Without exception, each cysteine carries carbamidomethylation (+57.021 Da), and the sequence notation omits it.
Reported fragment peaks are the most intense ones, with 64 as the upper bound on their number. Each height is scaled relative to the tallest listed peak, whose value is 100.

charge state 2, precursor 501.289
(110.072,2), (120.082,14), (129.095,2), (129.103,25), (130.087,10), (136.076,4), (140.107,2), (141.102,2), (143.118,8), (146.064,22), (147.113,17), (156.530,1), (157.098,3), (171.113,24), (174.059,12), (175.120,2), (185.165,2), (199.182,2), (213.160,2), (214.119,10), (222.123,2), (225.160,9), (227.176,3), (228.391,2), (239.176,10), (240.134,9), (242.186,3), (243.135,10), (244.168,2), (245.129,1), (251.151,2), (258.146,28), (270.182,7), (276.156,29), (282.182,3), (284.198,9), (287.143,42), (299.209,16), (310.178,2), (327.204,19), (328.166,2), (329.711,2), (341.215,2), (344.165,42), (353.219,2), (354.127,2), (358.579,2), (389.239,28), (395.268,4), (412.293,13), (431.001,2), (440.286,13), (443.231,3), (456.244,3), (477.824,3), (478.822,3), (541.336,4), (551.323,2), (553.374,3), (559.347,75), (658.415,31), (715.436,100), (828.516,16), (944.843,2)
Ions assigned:
- 147.113: y1 +K
- 276.156: y2 +E
- 389.239: y3 +I
- 559.347: y5 +GL
- 658.415: y6 +V
- 329.711: y6(2+)
- 715.436: y7 +G
- 828.516: y8 +L
- 174.059: b1 +[Acetyl]-M
- 287.143: b2 +L
- 344.165: b3 +G
- 443.231: b4 +V
- 129.103: y1-H2O
- 130.087: y1-NH3
- 258.146: y2-H2O
- 541.336: y5-H2O
- 146.064: a1
- 143.118: LG-CO internal
- 157.098: GV internal
- 171.113: LG internal
- 199.182: LI-CO internal
- 214.119: GVG internal
- 227.176: LI internal
- 243.135: IE internal
- 270.182: LGV internal
- 284.198: GLI internal
- 327.204: LGVG internal
Likeliest peptide: [Acetyl]-MLGVGLIEK
Estimated probability: 99%
Next best: -
Modified residues: acetylation on the N-terminus
Formula: C45H80N10O13S
Explained intensity: 79%
Backbone bonds with an ion: 7 of 8
Observed mass: 1000.563 Da
Residues the ladder does not order: G5-L6

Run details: Sample organism: Homo sapiens. Which fragmentation method? HCD.